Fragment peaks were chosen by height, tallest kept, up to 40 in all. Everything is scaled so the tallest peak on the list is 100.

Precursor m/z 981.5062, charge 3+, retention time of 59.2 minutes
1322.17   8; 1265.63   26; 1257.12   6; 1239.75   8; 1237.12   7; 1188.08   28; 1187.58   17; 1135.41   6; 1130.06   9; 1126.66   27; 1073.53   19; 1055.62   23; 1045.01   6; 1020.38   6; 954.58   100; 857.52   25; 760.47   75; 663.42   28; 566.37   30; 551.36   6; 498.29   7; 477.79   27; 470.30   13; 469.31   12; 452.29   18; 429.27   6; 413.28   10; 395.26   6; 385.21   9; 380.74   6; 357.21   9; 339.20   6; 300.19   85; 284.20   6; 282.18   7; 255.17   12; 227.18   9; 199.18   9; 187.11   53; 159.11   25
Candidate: SVLLGVDLGSMDEEEEIATPPPPPPPKK (0.99)
Molecular formula: C131H212N30O44S
Calculated mass: 2941.4994 Da
Explained intensity: 84%
Protein match: Stress-induced-phosphoprotein 1 (STIP1, P31948)
Measured neutral mass: 2941.497 Da
Residues the ladder does not order: S1-V2, V6-D7, S10-E16, P25-K28
Marked peaks: 954.58 y9; 300.19 b3; 760.47 y7; 187.11 b2; 566.37 y5; 663.42 y6; 1126.66 y11; 477.79 y9++; 159.11 a2; 857.52 y8; 1055.62 y10; 1073.53 y20++; 452.29 b5-H2O; 470.30 b5; 469.31 y4; 413.28 b4; 199.18 internal LL-CO; 1130.06 y21++; 227.18 internal LL; 385.21 internal LGVD; 1239.75 y12; 1322.17 y25++; 282.18 b3-H2O; 1237.12 y23++; 284.20 internal LLG; 551.36 b6-H2O; 395.26 b4-H2O; 429.27 y8++; 1045.01 y19++; 380.74 y7++

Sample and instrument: The sample was prepared from Homo sapiens. Method used for fragmentation: HCD.